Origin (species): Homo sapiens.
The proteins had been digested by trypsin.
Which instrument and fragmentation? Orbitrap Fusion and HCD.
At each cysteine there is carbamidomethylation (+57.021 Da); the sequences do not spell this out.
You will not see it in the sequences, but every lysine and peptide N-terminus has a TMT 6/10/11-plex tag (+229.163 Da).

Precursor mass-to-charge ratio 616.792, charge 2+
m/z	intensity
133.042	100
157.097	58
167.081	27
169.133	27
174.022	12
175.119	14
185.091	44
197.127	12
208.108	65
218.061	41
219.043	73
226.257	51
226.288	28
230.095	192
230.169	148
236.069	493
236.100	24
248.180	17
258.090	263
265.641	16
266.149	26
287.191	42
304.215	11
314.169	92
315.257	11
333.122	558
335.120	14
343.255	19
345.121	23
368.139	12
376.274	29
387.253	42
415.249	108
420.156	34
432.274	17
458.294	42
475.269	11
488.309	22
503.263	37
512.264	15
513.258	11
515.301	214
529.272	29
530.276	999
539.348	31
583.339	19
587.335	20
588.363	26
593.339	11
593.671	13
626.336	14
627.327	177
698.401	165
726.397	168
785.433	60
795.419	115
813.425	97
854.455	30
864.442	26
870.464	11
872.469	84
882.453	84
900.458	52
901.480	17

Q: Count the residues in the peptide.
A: The peptide has 10 residues.

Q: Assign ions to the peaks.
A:
* 236.069 = y2+
* 333.122 = y3+
* 420.156 = y4+
* 287.191 = b1+
* 415.249 = b2+
* 530.276 = b3+
* 627.327 = b4+
* 726.397 = b5+
* 813.425 = b6+
* 900.458 = b7+
* 218.061 = y2-H2O+
* 512.264 = b3-H2O+
* 795.419 = b6-H2O+
* 882.453 = b7-H2O+
* 387.253 = a2+
* 698.401 = a5+
* 785.433 = a6+
* 872.469 = a7+
* 157.097 = int. SP-CO
* 167.081 = int. SP-H2O
* 169.133 = int. PV-CO
* 185.091 = int. SP
* 197.127 = int. PV
* 230.095 = int. PC-CO
* 258.090 = int. PC
* 345.121 = int. SPC
* 133.042 = Imm-C(cam)
* 230.169 = whole tag

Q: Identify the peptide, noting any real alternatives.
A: GQDPVSSPCG
Conf.: almost certain

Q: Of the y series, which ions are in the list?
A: y2, y3 and y4.

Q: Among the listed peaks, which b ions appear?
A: b1, b2, b3, b4, b5, b6 and b7.

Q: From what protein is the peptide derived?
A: Chloride channel CLIC-like protein 1 (CLCC1, Q96S66), residues 542 to 551.

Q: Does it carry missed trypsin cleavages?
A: None present.